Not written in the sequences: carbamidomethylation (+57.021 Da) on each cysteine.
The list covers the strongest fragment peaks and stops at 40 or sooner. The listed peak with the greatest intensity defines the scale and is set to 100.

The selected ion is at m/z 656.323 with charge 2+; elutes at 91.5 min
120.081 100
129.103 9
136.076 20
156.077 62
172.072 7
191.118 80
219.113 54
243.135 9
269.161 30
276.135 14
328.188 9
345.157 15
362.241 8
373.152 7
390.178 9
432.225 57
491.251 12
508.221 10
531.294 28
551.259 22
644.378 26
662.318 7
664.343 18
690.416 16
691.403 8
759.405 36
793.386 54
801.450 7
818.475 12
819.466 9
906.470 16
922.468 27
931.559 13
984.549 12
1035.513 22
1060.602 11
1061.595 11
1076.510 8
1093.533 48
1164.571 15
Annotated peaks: 156.077 -> y1, 269.161 -> y2, 432.225 -> y3, 531.294 -> y4, 644.378 -> y5, 759.405 -> y6, 922.468 -> y7, 1093.533 -> y9, 1164.571 -> y10, 219.113 -> b2, 276.135 -> b3, 390.178 -> b4, 1076.510 -> y9-NH3, 373.152 -> b4-NH3, 191.118 -> a2, 172.072 -> int. GN, 328.188 -> int. DLV, 491.251 -> int. YDLV, 120.081 -> immonium F, 136.076 -> immonium Y
Best match: FAGNYDLVYLH
Match probability: 0.99
Alternatives: n/a
Modifications: none | Monoisotopic mass: 1310.6295 Da | Matched intensity: 69% | Bond coverage: 10 of 10 | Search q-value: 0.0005 | From protein: Uromodulin (UMOD, P07911) | Position in protein: 555-565 | Protein's organism: Homo sapiens | Precursor neutral mass: 1310.631 Da | Specificity: one end was not made by the enzyme | Order not fixed by the main ion series: none

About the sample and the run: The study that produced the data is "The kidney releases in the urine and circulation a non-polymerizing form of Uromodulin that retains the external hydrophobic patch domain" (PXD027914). Sampled organism(s): Homo sapiens. The digestion used trypsin. Dissociation method: HCD.